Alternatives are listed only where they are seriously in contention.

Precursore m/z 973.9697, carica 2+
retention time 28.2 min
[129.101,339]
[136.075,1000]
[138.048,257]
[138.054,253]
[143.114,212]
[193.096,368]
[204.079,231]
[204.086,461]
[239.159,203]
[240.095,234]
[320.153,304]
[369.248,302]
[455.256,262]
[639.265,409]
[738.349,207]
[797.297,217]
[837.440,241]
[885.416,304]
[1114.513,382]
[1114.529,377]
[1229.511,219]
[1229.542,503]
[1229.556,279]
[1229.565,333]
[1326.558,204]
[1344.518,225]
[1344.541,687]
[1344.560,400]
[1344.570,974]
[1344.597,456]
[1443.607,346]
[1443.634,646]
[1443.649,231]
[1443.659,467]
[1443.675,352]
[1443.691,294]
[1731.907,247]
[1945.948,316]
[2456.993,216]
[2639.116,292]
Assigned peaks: [(136.08, "Y immonium"), (639.27, "y5"), (738.35, "y6"), (885.42, "y7"), (1114.51, "y9"), (1229.54, "y10"), (1326.56, "y11-18"), (1344.57, "y11"), (1443.63, "y12")]
Best hit: IAVGYVDDTQFVRFDSD [0.90]
PTMs: none | Calculated mass: 1945.9058 Da | Error: +9.8 ppm | Bond coverage: 7 of 16 | Species: Homo sapiens | Neutral mass: 1945.925 Da | Order taken from the database: I1-Y5, T9-Q10, R13-D17

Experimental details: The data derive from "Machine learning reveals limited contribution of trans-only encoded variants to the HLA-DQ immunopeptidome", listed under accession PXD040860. Sample from Homo sapiens. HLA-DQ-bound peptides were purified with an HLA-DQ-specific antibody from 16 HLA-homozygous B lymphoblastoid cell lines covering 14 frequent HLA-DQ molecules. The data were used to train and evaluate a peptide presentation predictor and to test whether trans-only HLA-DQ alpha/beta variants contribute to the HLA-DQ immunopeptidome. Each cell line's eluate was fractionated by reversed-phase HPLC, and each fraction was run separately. The sample: run type: fraction series; strain: IHW09061; material: HLA-homozygous B lymphoblastoid cells; medium: RPMI with 15% fetal bovine serum and sodium pyruvate; extract: HLA-DQ-bound peptides (SPVL3 antibody affinity eluate); fraction: RP-HPLC fraction 23. Enzyme field: none; sample not digested. Acquired on TripleTOF 5600.